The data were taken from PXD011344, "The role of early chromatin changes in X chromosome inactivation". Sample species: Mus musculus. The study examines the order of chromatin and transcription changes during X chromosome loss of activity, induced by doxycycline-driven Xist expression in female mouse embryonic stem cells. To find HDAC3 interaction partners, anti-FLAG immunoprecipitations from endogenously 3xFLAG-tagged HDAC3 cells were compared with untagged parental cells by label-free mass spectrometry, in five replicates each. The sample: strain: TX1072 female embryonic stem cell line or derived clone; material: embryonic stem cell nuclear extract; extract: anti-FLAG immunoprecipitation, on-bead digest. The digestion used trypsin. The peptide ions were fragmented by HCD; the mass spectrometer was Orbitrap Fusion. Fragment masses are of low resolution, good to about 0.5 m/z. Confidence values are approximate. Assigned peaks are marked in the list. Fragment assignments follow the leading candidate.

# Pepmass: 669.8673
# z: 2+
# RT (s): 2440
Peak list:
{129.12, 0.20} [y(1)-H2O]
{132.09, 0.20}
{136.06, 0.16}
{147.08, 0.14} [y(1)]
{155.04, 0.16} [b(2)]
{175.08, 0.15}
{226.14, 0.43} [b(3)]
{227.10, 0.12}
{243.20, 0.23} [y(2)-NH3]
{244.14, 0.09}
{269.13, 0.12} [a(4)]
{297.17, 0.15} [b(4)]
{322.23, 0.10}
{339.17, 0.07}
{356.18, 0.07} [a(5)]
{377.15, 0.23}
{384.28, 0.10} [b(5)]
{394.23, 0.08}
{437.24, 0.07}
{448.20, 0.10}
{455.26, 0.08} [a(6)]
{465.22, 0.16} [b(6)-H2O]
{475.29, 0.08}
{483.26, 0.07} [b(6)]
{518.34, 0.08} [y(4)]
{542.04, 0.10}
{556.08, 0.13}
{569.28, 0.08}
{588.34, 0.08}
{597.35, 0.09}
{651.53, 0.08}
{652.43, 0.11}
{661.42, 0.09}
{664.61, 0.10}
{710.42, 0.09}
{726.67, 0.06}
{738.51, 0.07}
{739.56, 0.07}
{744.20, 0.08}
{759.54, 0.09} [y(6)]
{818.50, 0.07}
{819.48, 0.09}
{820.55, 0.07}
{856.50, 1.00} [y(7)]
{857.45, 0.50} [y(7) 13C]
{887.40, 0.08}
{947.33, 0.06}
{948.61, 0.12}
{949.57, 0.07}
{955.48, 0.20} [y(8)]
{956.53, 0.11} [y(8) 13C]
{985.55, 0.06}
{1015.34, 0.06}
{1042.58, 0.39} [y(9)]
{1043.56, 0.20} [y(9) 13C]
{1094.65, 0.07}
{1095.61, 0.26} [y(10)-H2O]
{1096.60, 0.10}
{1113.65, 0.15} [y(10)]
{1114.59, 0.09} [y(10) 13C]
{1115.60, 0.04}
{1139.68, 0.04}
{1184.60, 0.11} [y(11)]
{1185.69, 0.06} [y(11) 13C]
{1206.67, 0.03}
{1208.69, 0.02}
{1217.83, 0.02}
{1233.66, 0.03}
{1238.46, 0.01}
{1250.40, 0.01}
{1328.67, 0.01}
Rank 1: GPAASVPLQEELK (99%)
Theoretical neutral mass: 1337.7191 Da
Matched intensity: 58%
Backbone bonds with an ion: 8 of 12
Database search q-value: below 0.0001
Protein: Microtubule cross-linking factor 1 (Mtcl1, Q3UHU5)
Location: 679-691
Measured neutral mass: 1337.720 Da